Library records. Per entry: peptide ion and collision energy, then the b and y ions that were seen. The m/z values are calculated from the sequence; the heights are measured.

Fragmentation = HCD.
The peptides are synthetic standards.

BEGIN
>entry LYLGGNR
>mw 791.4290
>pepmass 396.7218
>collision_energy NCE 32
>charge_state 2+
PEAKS
175.119(8%) y1
277.155(15%) b2
346.183(4%) y3
403.205(51%) y4
516.289(100%) y5
679.352(23%) y6
END

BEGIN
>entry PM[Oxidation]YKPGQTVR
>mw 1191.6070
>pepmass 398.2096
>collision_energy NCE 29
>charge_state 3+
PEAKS
175.119(11%) y1
245.095(12%) b2
274.187(4%) y2
329.188(15%) y6²⁺
375.235(12%) y3
393.235(9%) y7²⁺
408.159(3%) b3
474.767(4%) y8²⁺
503.294(7%) y4
548.284(19%) y9²⁺
560.315(17%) y5
657.368(100%) y6
785.463(7%) y7
END

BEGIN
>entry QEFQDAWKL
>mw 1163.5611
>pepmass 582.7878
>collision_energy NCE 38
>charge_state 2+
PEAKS
132.102(14%) y1
258.108(22%) b2
260.197(100%) y2
405.177(18%) b3
446.276(16%) y3
517.241(7%) b8²⁺
517.313(10%) y4
632.340(13%) y5
760.399(6%) y6
907.467(7%) y7
END

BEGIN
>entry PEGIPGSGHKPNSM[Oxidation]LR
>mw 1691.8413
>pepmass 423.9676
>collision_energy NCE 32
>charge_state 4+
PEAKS
175.119(42%) y1
227.103(39%) b2
284.124(70%) b3
288.203(14%) y2
333.512(7%) y8³⁺
352.519(11%) y9³⁺
367.187(20%) y6²⁺
381.529(12%) y10³⁺
397.208(100%) b4
431.234(17%) y7²⁺
432.887(69%) y12³⁺
499.764(6%) y8²⁺
522.270(11%) y4
528.274(14%) y9²⁺
529.275(5%) b11²⁺
551.282(14%) b6
571.790(26%) y10²⁺
600.301(50%) y11²⁺
636.313(9%) y5
648.828(50%) y12²⁺
733.366(92%) y6
861.461(16%) y7
END